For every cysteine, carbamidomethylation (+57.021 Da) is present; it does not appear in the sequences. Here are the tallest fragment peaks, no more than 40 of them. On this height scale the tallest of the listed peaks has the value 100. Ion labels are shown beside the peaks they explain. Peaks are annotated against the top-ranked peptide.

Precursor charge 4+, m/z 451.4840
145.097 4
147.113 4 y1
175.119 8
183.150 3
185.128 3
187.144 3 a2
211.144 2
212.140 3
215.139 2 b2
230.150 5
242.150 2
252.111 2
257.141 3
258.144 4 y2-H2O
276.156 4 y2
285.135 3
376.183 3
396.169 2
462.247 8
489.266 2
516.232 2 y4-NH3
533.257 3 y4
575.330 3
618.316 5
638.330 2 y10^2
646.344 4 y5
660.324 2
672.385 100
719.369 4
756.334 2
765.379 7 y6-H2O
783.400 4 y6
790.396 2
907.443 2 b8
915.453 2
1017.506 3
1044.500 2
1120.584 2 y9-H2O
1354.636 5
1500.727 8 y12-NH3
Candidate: LTAQNHQNLHIQEEK
Match confidence: 99%
Close rivals: none close
Mods: none
Formula: C76H123N25O26
Calculated monoisotopic mass: 1801.9071 Da
Error: -0.1 ppm
Bonds covered: 8 of 14
Measured neutral mass: 1801.907 Da

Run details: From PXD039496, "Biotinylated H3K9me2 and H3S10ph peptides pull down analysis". Sample organism: Mus musculus. The sample: strain: EGFP-SSC cell line; material: spermatogonial stem cell lysate; treatment: H3S10ph peptide bait; time: 48 h differentiation co-culture; extract: biotin-streptavidin peptide pull-down, on-bead digest. Proteolysis: trypsin. These spectra were measured on Orbitrap Fusion Lumos. Fragments with a clear isotope pattern were recalculated as singly charged ions.